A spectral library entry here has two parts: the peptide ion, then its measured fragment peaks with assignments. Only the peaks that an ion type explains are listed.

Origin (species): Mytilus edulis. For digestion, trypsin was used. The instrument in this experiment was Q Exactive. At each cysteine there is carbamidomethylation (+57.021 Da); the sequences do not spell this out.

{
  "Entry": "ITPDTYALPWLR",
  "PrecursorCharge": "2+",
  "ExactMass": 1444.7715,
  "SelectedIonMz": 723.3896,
  "productMz": [136.075,159.091,175.119,185.091,187.143,197.127,213.086,215.138,235.107,296.123,314.134,548.233,554.313,571.333,684.422,755.454,918.519,1019.560,1134.590,1231.646],
  "height": [0.49,0.19,0.37,0.18,0.30,0.18,0.57,0.42,0.36,0.16,0.43,0.17,0.14,1.00,0.44,0.76,0.43,0.73,0.42,0.62],
  "ann": ["imm Y","imm W","y(1)","PD-CO internal","a(2)","b(2)-H2O","PD internal","b(2)","YA internal","TPD-H2O internal","TPD internal","PDTYA internal","y(4)-NH3","y(4)","y(5)","y(6)","y(7)","y(8)","y(9)","y(10)"]
}
Confidence: very high, 99%

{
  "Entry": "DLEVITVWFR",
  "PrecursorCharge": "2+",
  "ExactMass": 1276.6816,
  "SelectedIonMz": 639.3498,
  "productMz": [102.055,120.080,159.091,175.118,187.144,197.128,201.123,215.138,229.117,305.159,322.185,358.159,457.226,491.238,508.267,607.334,708.379,821.464,920.533,1049.569],
  "height": [0.11,0.15,0.09,0.13,0.03,0.03,1.00,0.06,0.46,0.04,0.03,0.32,0.04,0.10,0.19,0.13,0.46,0.47,0.33,0.24],
  "ann": ["imm E","imm F","imm W","y(1)","IT-CO internal","IT-H2O internal","a(2)","IT internal","b(2)","y(2)-NH3","y(2)","b(3)","b(4)","y(3)-NH3","y(3)","y(4)","y(5)","y(6)","y(7)","y(8)"]
}
Confidence: very high, 99%

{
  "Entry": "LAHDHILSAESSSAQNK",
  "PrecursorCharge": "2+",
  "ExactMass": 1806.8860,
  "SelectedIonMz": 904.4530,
  "productMz": [129.102,261.154,322.188,366.175,437.216,546.278,547.279,574.271,687.360,721.343,800.442,812.387,1008.452,1121.533,1234.623,1371.695],
  "height": [0.24,0.26,0.45,0.21,0.39,0.24,0.42,0.84,1.00,0.21,0.42,0.45,0.53,0.87,0.24,0.26],
  "ann": ["y(1)-H2O","y(2)","b(3)","DHI internal","b(4)","a(5)","y(5)","b(5)","b(6)","y(7)","b(7)","y(15)(2+)","y(10)","y(11)","y(12)","y(13)"]
}
Confidence: very high, 99%

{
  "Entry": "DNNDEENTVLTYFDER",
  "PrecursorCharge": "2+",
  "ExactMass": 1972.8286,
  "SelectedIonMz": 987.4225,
  "productMz": [175.118,230.076,304.161,419.187,566.255,729.320,830.368,943.451,1042.525,1143.558,1257.624,1386.659,1515.704],
  "height": [0.10,0.15,0.85,0.14,0.15,0.43,0.61,1.00,0.42,0.22,0.25,0.53,0.18],
  "ann": ["y(1)","b(2)","y(2)","y(3)","y(4)","y(5)","y(6)","y(7)","y(8)","y(9)","y(10)","y(11)","y(12)"]
}
Confidence: very high, 99%

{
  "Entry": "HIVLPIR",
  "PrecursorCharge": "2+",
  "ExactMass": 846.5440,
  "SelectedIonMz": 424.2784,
  "productMz": [70.065,72.081,86.096,110.071,158.092,175.118,183.149,211.143,223.154,251.149,332.207,368.228,385.254,498.338,597.406,710.490],
  "height": [0.09,0.23,1.00,0.51,0.03,0.14,0.04,0.03,0.40,0.14,0.05,0.11,0.06,0.07,0.40,0.15],
  "ann": ["imm P","imm V","imm L/I","imm H","y(1)-NH3","y(1)","LP-CO internal","LP internal","a(2)","b(2)","b(3)-H2O","y(3)-NH3","y(3)","y(4)","y(5)","y(6)"]
}
Confidence: very high, 99%

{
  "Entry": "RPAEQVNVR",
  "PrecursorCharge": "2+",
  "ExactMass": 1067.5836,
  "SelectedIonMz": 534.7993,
  "productMz": [84.045,87.056,112.087,157.109,158.093,175.119,237.135,257.161,371.205,454.241,456.752,525.795,526.288,582.303,615.356,653.369,681.369,744.398,778.379,795.417,815.436,866.487,894.487,895.473,912.490],
  "height": [0.06,0.08,0.20,0.28,0.08,0.46,0.06,0.11,0.06,0.09,0.10,0.40,1.00,0.14,0.12,0.09,0.11,0.09,0.06,0.18,0.16,0.18,0.10,0.09,0.66],
  "ann": ["imm E-H2O","imm N","imm R-NH3","y(1)-H2O","y(1)-NH3","y(1)","b(2)-NH3","y(2)-NH3","y(3)-NH3","b(4)","y(8)(2+)","precursor-H2O(2+)","precursor-NH3(2+)","b(5)","y(5)","a(6)","b(6)","y(6)","b(7)-NH3","b(7)","y(7)","a(8)","b(8)","y(8)-NH3","y(8)"]
}
Confidence: very high, 99%